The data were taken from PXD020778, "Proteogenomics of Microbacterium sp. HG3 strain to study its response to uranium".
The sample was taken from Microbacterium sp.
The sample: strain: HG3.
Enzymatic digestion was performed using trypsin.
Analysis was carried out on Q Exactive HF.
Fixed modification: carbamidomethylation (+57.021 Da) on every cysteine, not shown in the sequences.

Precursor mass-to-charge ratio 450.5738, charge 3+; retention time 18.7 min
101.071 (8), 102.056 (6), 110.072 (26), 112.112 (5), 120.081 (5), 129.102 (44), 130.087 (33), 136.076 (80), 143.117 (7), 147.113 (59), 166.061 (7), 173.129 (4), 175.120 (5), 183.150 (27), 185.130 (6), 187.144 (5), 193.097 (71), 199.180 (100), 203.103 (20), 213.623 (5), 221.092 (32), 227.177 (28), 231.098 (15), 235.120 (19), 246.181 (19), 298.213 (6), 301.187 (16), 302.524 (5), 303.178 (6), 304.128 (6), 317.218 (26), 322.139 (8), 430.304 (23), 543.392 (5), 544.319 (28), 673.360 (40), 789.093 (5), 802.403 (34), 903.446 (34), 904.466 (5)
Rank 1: LLGYTEESRPGK
Probability correct: 0.99
Calculated monoisotopic mass: 1348.6987 Da; Precursor error: +0.7 ppm; Cleavages seen: 7 of 11; Measured neutral mass: 1348.700 Da
Annotated peaks: y1 (147.113) | y3 (301.187) | y5 (544.319) | y6 (673.360) | y7 (802.403) | y8 (903.446) | b2 (227.177) | y1-H2O (129.102) | y1-NH3 (130.087) | a2 (199.180) | internal GY-CO (193.097) | internal TE-CO (203.103) | internal GY (221.092) | internal TE (231.098) | internal GYT-H2O (304.128) | internal GYT (322.139) | immonium E (102.056) | immonium Y (136.076)